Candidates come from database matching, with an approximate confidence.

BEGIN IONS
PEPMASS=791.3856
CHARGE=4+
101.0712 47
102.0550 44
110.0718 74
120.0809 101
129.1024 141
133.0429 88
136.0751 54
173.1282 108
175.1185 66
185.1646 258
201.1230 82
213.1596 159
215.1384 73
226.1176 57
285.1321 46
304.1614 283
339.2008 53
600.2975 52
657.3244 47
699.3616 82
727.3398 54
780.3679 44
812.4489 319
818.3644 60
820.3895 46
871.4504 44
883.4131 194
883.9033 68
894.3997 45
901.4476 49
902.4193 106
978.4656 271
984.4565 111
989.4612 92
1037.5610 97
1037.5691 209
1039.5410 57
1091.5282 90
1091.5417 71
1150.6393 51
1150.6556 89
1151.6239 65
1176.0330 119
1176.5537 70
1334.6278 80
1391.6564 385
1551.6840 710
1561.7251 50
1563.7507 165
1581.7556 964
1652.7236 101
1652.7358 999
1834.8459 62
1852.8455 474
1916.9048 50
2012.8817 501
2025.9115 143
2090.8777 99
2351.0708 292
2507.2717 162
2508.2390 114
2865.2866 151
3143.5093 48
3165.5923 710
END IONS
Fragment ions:
y1 +R 175.1185
y2 +E 304.1614
y7 820.3895
y9 +GT 978.4656
y10 +I 1091.5417
y13 +GAD 1334.6278
y14 +G 1391.6564
y15 +C[Carbamidomethyl] 1551.6840
y16 +T 1652.7358
y17^2 +L 883.4131
y18 +S 1852.8455
y19 +C[Carbamidomethyl] 2012.8817
y23 2351.0708
y23^2 1176.0330
b2 +VL 213.1596
b6 699.3616
b7 +L 812.4489
b10 +PGA 1037.5610
b11 +I 1150.6393
y16-17^2 818.3644
y18-18 1834.8459
a2 185.1646
p^2 1581.7556
int. SL-28 173.1282
int. SL 201.1230
int. LT 215.1384
int. PGA 226.1176
int. LPGA 339.2008
Imm-E 102.0550
Imm-C(cam) 133.0429
Best match: VLEDNKLPGAIC[Carbamidomethyl]SLTC[Carbamidomethyl]GGADIGTAMAKDER
Confidence: 0.99
Other contenders: none in contention
Error: -0.7 ppm
Matched intensity: 67%
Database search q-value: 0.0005
Organism: Homo sapiens
Neutral mass: 3161.513 Da
Order not shown by the fragments: V1-L2, E3-K6, P8-A10, G18-D20, G22-T23, A24-D28

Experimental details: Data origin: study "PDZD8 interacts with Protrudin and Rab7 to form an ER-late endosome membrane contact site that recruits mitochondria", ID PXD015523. The sample originates from Homo sapiens. The study identifies interaction partners of the ER protein PDZD8 and of Protrudin (ZFYVE27) to characterise an ER–late endosome membrane contact site. Endogenous proteins were immunoprecipitated from crosslinked HCT116 cells with anti-PDZD8 or anti-Protrudin antibodies, or without antibody as control, in three biological replicates each, and analysed by label-free mass spectrometry. Conditions of this sample: strain: HCT116; material: cells; treatment: DSP crosslinking; extract: immunoprecipitation, on-bead tryptic digest. The digesting enzyme was trypsin. The peptides were measured on Q Exactive Plus. Fragment m/z values are singly charged equivalents where a charge could be assigned, and as recorded otherwise.